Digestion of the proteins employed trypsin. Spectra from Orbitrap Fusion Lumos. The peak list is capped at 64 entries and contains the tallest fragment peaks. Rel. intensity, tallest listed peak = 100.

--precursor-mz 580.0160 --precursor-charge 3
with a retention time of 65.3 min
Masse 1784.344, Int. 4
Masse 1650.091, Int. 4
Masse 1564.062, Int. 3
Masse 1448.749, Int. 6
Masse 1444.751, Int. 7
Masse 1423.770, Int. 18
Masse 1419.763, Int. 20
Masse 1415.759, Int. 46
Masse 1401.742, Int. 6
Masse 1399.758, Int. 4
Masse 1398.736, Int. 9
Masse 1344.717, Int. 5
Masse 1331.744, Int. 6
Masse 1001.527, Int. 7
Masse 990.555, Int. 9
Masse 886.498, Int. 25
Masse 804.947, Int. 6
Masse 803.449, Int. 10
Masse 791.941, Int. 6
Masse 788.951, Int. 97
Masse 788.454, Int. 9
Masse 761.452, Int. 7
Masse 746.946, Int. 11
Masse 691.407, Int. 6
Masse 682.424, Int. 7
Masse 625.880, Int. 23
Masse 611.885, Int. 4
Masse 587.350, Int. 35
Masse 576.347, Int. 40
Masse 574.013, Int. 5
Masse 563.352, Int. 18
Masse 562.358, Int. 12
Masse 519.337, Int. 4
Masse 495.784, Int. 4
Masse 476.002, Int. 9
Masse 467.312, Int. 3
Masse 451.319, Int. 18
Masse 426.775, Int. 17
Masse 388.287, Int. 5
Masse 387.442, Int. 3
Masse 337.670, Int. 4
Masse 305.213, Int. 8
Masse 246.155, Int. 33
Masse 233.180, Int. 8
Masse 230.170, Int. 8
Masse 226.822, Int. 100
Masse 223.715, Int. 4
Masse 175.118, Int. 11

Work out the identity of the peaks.
576.35 b5++, 587.35 y5+, 246.16 y2+, 886.50 y8+, 625.88 b6++, 426.78 b2++, 175.12 y1+, 746.95 b8++, 305.21 cleaved tag, 1001.53 y9+, 682.42 b7++, 574.01 p-H2O+++

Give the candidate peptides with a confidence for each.
  [TMTpro]-K[TMTpro]DLADVIEAR (near certain)

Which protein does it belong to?
Cell division protein FtsA (ftsA, Q6MIG8), residues 292 to 301.

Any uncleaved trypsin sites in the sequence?
The count is 1, after K1.